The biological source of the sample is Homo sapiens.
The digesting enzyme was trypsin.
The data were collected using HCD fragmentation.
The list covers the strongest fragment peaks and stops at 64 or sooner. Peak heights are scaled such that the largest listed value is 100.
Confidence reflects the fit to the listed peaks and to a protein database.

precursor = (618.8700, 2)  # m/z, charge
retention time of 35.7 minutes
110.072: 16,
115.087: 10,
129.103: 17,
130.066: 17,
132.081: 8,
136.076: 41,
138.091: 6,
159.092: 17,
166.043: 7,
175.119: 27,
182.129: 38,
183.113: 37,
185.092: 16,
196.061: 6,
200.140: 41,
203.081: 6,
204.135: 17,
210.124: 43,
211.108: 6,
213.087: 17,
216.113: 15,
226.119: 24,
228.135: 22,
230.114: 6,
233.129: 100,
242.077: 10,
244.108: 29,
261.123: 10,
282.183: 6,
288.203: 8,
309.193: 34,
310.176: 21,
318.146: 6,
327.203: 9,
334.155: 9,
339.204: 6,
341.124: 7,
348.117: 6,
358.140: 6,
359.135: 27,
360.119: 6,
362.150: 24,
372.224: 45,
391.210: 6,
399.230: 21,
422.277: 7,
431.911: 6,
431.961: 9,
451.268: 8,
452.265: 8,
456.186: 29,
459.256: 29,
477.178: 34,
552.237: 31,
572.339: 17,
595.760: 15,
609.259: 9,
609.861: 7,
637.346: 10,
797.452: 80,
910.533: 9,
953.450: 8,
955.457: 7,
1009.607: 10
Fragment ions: 129.10 is y1-H2O; 200.14 is a2; 204.14 is y2; 210.12 is b2-H2O; 211.11 is b2-NH3; 226.12 is int PAG; 228.14 is b2; 309.19 is b3-H2O; 310.18 is b3-NH3; 327.20 is b3; 339.20 is int LPQ; 372.22 is y4; 399.23 is y8 2+; 422.28 is b4-H2O; 459.26 is y5; 572.34 is y6; 609.86 is precursor-H2O 2+; 797.45 is y8; 910.53 is y9; 1009.61 is y10
Shortlist:
1. QVVLPQLSPAGK (0.99)
Error: +1.4 ppm; Explained intensity: 39%; Source protein: Small ribosomal subunit protein mS27 (MRPS27, Q92552); Taxon: Homo sapiens